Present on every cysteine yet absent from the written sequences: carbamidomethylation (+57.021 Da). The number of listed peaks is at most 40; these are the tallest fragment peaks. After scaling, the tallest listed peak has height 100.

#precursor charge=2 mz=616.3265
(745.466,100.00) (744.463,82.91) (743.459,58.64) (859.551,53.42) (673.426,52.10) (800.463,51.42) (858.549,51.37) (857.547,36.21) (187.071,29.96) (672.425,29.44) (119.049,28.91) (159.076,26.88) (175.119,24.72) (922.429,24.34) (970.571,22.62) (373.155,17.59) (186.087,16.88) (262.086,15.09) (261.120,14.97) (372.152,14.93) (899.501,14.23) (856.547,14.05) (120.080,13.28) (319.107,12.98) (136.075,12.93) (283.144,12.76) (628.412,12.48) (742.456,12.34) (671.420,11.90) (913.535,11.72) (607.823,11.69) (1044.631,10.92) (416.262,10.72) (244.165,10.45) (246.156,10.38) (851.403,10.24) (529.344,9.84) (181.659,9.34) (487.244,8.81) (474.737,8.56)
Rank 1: M(+15.99)NGLGDVLAVAR 0.99
Modifications: oxidation on M1; Monoisotopic mass: 1230.6391 Da; Mass error: -0.5 ppm; Matched intensity: 19%; Backbone bonds with an ion: 8 of 11; Source protein: Transcriptional regulatory protein (Rv2017, O53463); Residues: 1-12; Observed mass: 1230.638 Da; Residues whose order the peaks leave open: M1-N2, G5-D6, A9-V10
Fragment matches:
(745.466,100.00) [n/a] (744.463,82.91) [n/a] (743.459,58.64) [n/a] (859.551,53.42) [n/a] (673.426,52.10) [n/a] (800.463,51.42) [y8] (858.549,51.37) [n/a] (857.547,36.21) [n/a] (187.071,29.96) [n/a] (672.425,29.44) [n/a] (119.049,28.91) [n/a] (159.076,26.88) [n/a] (175.119,24.72) [y1] (922.429,24.34) [n/a] (970.571,22.62) [y10] (373.155,17.59) [n/a] (186.087,16.88) [n/a] (262.086,15.09) [b2] (261.120,14.97) [n/a] (372.152,14.93) [n/a] (899.501,14.23) [n/a] (856.547,14.05) [n/a] (120.080,13.28) [n/a] (319.107,12.98) [b3] (136.075,12.93) [n/a] (283.144,12.76) [n/a] (628.412,12.48) [y6] (742.456,12.34) [n/a] (671.420,11.90) [n/a] (913.535,11.72) [y9] (607.823,11.69) [n/a] (1044.631,10.92) [n/a] (416.262,10.72) [y4] (244.165,10.45) [n/a] (246.156,10.38) [y2] (851.403,10.24) [n/a] (529.344,9.84) [y5] (181.659,9.34) [n/a] (487.244,8.81) [n/a] (474.737,8.56) [n/a]

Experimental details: The specimen is from Mycobacterium tuberculosis H37Rv. Protease for the digest: trypsin. Measured on Orbitrap Eclipse.